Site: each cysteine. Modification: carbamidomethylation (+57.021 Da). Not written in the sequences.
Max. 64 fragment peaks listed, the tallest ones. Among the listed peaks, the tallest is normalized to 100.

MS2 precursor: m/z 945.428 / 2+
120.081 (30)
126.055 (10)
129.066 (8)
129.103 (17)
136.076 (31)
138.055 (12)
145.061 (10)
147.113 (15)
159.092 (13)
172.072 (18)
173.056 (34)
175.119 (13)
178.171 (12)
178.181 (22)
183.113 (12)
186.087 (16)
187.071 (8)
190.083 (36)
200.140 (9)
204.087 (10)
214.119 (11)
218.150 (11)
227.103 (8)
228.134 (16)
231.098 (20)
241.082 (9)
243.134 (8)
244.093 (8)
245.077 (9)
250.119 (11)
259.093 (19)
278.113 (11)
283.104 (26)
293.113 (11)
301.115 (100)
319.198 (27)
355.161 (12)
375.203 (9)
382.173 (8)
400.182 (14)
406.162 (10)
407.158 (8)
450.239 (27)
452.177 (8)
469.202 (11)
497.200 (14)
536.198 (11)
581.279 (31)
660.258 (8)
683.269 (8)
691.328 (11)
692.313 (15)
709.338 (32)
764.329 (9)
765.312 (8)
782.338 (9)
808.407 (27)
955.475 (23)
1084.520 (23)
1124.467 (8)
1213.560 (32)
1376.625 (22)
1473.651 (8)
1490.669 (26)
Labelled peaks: 147.113 = y1 +K, 218.150 = y2 +A, 319.198 = y3 +T, 450.239 = y4 +M, 581.279 = y5 +M, 709.338 = y6 +Q, 808.407 = y7 +V, 955.475 = y8 +F, 1084.520 = y9 +E, 1213.560 = y10 +E, 1376.625 = y11 +Y, 1490.669 = y12 +N, 173.056 = b2 +DG, 301.115 = b3 +Q, 400.182 = b4 +V, 129.103 = y1-H2O, 200.140 = y2-H2O, 691.328 = y6-H2O, 692.313 = y6-NH3, 1473.651 = y12-NH3, 283.104 = b3-H2O, 382.173 = b4-H2O, 497.200 = b5-NH3, 660.258 = b6-NH3, 145.061 = a2, 186.087 = int GQ, 214.119 = int VN, 228.134 = int QV, 231.098 = int EE-CO, 241.082 = int EE-H2O, 250.119 = int NY-CO, 259.093 = int EE, 278.113 = int NY, 293.113 = int YE, 375.203 = int FVQ, 406.162 = int EEF, 407.158 = int NYE, 536.198 = int NYEE, 120.081 = immonium F, 136.076 = immonium Y
Potential peptides:
1) DGQVNYEEFVQMMTAK, high
Modifications: none | Molecular formula: C81H124N20O28S2 | Calculated monoisotopic mass: 1888.8335 Da | Matched intensity: 74% | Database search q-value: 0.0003 | Measured neutral mass: 1888.841 Da | Order not shown by the fragments: D1-G2

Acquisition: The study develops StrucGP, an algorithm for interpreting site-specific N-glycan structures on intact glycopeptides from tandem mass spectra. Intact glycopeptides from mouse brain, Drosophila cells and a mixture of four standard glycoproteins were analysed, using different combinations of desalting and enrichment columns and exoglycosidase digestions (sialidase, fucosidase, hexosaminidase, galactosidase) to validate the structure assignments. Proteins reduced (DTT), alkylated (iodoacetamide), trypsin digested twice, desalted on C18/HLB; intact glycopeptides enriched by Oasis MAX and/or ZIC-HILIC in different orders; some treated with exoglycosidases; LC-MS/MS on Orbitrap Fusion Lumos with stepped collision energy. The sample: organism: Mus musculus; material: brain; treatment: sialidase. Proteins were cut into peptides with trypsin. Note that the data were acquired on Orbitrap Fusion Lumos with HCD fragmentation.